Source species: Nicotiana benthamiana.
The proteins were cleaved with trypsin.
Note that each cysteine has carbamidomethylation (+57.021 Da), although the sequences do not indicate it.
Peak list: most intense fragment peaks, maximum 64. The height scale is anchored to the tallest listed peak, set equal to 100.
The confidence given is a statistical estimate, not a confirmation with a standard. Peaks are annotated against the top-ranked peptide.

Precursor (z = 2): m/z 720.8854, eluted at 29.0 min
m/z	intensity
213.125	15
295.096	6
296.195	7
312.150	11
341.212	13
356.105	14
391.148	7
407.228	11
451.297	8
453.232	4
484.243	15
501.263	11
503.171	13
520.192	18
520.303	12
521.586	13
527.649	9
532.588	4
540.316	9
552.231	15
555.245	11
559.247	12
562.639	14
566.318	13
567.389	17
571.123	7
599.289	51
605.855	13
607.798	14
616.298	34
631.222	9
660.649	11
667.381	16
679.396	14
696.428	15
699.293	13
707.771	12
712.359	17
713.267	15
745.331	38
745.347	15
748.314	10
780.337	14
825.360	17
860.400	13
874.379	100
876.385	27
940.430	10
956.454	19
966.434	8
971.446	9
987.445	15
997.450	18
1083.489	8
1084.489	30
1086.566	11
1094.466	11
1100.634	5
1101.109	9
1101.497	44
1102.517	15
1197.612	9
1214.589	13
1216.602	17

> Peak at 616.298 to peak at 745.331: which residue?
The gap amounts to 129.033; the matching residue is glutamate (E) at residue mass 129.043.

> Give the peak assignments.
501.263 y4 | 616.298 y5 | 745.331 y6 | 874.379 y7 | 987.445 y8 | 1101.497 y9 | 1214.589 y10 | 607.798 y10++ | 567.389 b5 | 696.428 b6 | 1197.612 b10 | 484.243 y4-NH3 | 1083.489 y9-H2O | 1084.489 y9-NH3 | 599.289 y10-NH3++ | 679.396 b6-NH3 | 712.359 parent-NH3++

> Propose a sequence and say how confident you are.
LLINLEEDEQPK - 0.99

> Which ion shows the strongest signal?
mz=874.379; ion=y7; description=the last 7 residues (EEDEQPK), charge 1+